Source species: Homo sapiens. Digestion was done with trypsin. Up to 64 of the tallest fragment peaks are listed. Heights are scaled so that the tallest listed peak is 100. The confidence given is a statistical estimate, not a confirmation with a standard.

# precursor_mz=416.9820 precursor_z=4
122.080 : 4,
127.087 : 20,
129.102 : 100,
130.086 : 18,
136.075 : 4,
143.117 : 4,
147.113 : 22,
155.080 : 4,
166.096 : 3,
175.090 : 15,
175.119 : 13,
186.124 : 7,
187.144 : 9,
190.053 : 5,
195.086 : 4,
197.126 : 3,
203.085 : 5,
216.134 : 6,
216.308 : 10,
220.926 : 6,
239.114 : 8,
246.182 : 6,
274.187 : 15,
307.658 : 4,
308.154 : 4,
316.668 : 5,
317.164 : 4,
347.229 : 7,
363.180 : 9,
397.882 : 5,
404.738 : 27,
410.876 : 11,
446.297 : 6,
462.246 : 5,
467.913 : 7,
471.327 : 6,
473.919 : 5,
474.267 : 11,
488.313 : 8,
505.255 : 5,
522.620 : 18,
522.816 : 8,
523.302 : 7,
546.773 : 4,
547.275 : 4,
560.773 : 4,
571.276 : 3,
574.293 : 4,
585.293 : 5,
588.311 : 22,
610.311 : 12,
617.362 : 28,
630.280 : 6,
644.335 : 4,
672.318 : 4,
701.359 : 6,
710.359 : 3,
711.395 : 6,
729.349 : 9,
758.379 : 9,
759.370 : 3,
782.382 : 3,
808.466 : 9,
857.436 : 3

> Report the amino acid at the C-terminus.
It is lysine (K).

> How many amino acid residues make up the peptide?
The peptide is 16 residues long.

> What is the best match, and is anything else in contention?
VAREESGKPGAHVTVK (prob. 99%)

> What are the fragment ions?
129.102 [y1-H2O] | 130.086 [y1-NH3] | 143.117 [a2] | 147.113 [y1] | 246.182 [y2] | 347.229 [y3] | 404.738 [y8 2+] | 446.297 [y4] | 462.246 [internal PGAHV] | 473.919 [b14 3+] | 522.620 [y15 3+] | 585.293 [b5] | 610.311 [b12 2+] | 644.335 [a6] | 672.318 [b6] | 701.359 [b14-H2O 2+] | 710.359 [b14 2+] | 729.349 [b7] | 808.466 [y8] | 857.436 [b8]

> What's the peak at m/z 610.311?
m/z 610.311 is due to b12 2+, that is, the first 12 residues (VAREESGKPGAH), charge 2+.